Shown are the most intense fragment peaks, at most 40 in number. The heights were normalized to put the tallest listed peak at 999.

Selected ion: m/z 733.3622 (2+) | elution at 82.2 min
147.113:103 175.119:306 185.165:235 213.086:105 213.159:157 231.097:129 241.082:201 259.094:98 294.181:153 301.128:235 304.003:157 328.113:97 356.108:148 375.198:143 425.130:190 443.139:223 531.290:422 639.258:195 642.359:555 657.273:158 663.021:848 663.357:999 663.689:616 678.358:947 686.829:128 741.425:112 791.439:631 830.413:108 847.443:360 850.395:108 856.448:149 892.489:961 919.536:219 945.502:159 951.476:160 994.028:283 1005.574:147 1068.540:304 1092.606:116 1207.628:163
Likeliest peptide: EEDSLTIFGVAER (prob. 0.99)
Modified residues: none; Elemental formula: C63H100N16O24; Theoretical neutral mass: 1464.7096 Da; Bond coverage: 9 of 12; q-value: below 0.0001; Protein match: Neurofascin (NFASC, A0A3Q1MFX0); Protein positions: 668-680
Labelled peaks:
ion	m/z
y1	175.119
a2	231.097
b2-H2O	241.082
b2	259.094
b3-H2O	356.108
y3	375.198
b4-H2O	443.139
y5	531.290
b6-H2O	657.273
y6	678.358
y7	791.439
y8	892.489
y9	1005.574
y10	1092.606
y11	1207.628

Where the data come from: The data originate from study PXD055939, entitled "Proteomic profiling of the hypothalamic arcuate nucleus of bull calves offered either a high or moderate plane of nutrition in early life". The sample analysed here came from Bos taurus. The sample: material: hypothalamic arcuate nucleus. The protease used was trypsin. Measured on Q Exactive HF (HCD).